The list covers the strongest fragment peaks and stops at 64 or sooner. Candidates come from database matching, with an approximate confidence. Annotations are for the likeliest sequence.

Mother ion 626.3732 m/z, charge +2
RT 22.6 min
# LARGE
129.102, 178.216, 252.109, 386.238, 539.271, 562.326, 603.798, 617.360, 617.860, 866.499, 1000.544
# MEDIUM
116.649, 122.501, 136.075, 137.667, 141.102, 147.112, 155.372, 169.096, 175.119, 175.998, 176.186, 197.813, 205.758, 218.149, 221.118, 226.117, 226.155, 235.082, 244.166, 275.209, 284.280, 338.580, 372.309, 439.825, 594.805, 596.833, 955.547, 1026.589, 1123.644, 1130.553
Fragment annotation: y1 (147.112), y2 (218.149), y4 (386.238), y10 (955.547), y11 (1026.589), y12 (1123.644), y12(2+) (562.326), b2 (226.155), b9 (866.499), y1-18 (129.102), precursor-18(2+) (617.360), precursor-17(2+) (617.860), int(PAG) (226.117)
Candidates, best first:
1. KPAGPSISKPAAK, probability 99%
PTMs: none
Molecular formula: C56H98N16O16
Theoretical neutral mass: 1250.7347 Da
Error: -2.3 ppm
Intensity explained: 44%
Cleavages seen: 6 of 12
Protein's organism: Homo sapiens

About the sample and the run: Sample from Homo sapiens. Digestion enzyme: trypsin. Instrument of acquisition: Orbitrap Fusion Lumos.